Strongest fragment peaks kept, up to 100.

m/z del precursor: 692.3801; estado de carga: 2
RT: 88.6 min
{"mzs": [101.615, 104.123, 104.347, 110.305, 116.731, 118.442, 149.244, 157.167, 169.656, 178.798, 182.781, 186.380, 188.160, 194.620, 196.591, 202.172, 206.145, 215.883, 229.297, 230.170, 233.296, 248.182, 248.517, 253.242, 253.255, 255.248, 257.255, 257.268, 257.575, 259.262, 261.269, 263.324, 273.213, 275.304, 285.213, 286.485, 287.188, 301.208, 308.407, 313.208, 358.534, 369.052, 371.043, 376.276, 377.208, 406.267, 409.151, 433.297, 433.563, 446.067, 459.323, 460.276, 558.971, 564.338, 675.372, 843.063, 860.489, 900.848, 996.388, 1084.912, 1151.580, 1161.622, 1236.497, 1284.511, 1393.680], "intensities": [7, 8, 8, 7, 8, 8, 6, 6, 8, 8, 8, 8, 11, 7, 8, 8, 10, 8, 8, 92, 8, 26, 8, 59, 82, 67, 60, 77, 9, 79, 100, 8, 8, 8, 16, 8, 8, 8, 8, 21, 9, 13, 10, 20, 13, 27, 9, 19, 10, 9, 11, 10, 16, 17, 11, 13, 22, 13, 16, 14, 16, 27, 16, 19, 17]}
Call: [+229.1629]-M[+15.9949]FPAQMGK[+229.1629] [probable, 90%]
PTMs: a TMT 6/10/11-plex tag on the N-terminus, oxidation on M1 and a TMT 6/10/11-plex tag on K8 | Elemental formula: C56[13C]8H104N12[15N]2O15S2 | Calculated mass: 1382.7456 Da | Intensity explained: 16% | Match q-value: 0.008 | Protein match: 2,4-dienoyl-CoA reductase, mitochondrial (MGAL_10B021734, A0A8B6EFJ6) | Position in protein: 44-51 | Taxon: Mytilus galloprovincialis | Measured neutral mass: 1382.746 Da | Order not fixed by the main ion series: P3-Q5
Ion assignments: 230.17 [whole tag], 376.28 [y1+], 377.21 [b1+], 433.30 [y2+], 460.28 [b2-CH4SO+], 564.34 [y3+], 675.37 [y4-NH3+], 860.49 [y6+]

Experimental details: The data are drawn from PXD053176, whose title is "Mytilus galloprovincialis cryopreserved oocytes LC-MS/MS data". The sample material stems from Mytilus galloprovincialis. The sample: material: oocytes; multiplexed conditions: seawater control, DMSO 1.5 M, ethylene glycol 1.5 M, each cryoprotectant with flash freezing or monitored slow freezing; fraction: 8. Digestion enzyme: trypsin. Acquisition instrument: LTQ Orbitrap Elite.